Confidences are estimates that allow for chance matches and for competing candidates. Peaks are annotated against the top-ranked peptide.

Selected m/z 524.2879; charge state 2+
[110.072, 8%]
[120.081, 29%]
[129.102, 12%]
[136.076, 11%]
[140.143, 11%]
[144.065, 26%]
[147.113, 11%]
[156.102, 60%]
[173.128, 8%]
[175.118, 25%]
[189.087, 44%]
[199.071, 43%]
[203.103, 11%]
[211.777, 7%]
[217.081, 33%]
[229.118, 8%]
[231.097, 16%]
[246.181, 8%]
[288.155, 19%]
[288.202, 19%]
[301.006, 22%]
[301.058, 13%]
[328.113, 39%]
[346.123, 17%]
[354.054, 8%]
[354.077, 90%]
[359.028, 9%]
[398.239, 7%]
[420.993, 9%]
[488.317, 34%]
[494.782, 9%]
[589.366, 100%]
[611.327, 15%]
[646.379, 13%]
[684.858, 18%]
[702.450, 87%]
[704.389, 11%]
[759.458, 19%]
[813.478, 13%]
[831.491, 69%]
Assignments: y4 (589.366); y5 (702.450); y6 (831.491); a2 (189.087); b2-H2O (199.071); b3-H2O (328.113); y3 (488.317); b2 (217.081); y1 (175.118); y2 (288.202); b3 (346.123); int. TE (231.097); y6-H2O (813.478); int. TE-CO (203.103)
Possible identities:
1. DTELTK[Lactyl]LR (fairly high, 90%)
Modifications: lactylation on K6 | Matched intensity: 55% | Backbone bonds with an ion: 6 of 7 | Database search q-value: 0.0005

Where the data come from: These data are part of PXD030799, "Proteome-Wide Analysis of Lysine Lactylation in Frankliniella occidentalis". Derived from Frankliniella sp. BIOUG14947-G11. Conditions of this sample: material: whole insect; extract: anti-lactyllysine immunoaffinity enrichment. The sample was digested using trypsin. Instrument used: Q Exactive HF. Fragmentation used: HCD.